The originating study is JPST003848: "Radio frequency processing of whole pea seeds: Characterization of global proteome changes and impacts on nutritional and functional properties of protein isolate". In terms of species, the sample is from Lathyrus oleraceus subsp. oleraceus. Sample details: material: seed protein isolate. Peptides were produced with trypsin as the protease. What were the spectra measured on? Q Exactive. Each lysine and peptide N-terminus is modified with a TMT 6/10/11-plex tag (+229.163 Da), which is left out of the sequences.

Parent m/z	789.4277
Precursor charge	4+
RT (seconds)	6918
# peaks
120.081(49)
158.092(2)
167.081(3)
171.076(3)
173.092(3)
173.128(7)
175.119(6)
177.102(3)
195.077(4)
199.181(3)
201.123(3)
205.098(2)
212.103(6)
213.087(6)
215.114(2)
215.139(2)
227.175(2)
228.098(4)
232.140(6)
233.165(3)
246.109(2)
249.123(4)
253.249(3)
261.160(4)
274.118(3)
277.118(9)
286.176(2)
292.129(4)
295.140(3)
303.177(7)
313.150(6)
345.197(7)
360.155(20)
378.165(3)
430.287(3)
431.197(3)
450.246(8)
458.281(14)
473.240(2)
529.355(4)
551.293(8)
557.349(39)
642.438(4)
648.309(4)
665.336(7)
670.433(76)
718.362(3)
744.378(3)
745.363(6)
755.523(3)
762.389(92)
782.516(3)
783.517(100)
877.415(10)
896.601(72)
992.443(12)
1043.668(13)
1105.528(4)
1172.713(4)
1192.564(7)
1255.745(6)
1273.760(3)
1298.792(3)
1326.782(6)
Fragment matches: [(175.119, "y1+ +R"), (232.140, "y2+ +G"), (303.177, "y3+ +A"), (450.246, "y4+ +F"), (551.293, "y5+ +T"), (665.336, "y6+ +N"), (762.389, "y7+ +P"), (877.415, "y8+ +D"), (992.443, "y9+ +D"), (1105.528, "y10+ +L"), (1192.564, "y11+ +S"), (345.197, "b1+ +D"), (458.281, "b2+ +L"), (557.349, "b3+ +V"), (670.433, "b4+ +L"), (783.517, "b5+ +L"), (896.601, "b6+ +L"), (1043.668, "b7+ +F"), (1172.713, "b8+ +E"), (1273.760, "b9+ +T"), (158.092, "y1-NH3+"), (215.114, "y2-NH3+"), (648.309, "y6-NH3+"), (744.378, "y7-H2O+"), (745.363, "y7-NH3+"), (1255.745, "b9-H2O+"), (1326.782, "b10-H2O+"), (430.287, "a2+"), (529.355, "a3+"), (642.438, "a4+"), (755.523, "a5+"), (173.092, "TA internal"), (173.128, "SL-CO internal"), (177.102, "GF-CO internal"), (199.181, "LL-CO internal"), (201.123, "SL internal"), (205.098, "GF internal"), (212.103, "PN internal"), (213.087, "DP internal"), (215.139, "LT internal"), (227.175, "LL internal"), (228.098, "TSG-H2O internal"), (233.165, "LF-CO internal"), (246.109, "TSG internal"), (249.123, "TF internal"), (261.160, "LF internal"), (274.118, "SGF-H2O internal"), (277.118, "FE internal"), (286.176, "TAL internal"), (292.129, "SGF internal"), (295.140, "PNT-H2O internal"), (313.150, "PNT internal"), (360.155, "FET-H2O internal"), (378.165, "FET internal"), (120.081, "F immonium")]
Top candidate: DLVLLLFETALLTSGFSLDDPNTFAGR
Confidence: near certain, 99%
Modifications: only the fixed ones
Calculated monoisotopic mass: 3153.6801 Da
Protein's organism: Pisum sativum
Observed mass: 3153.682 Da
Order not shown by the fragments: A10-F16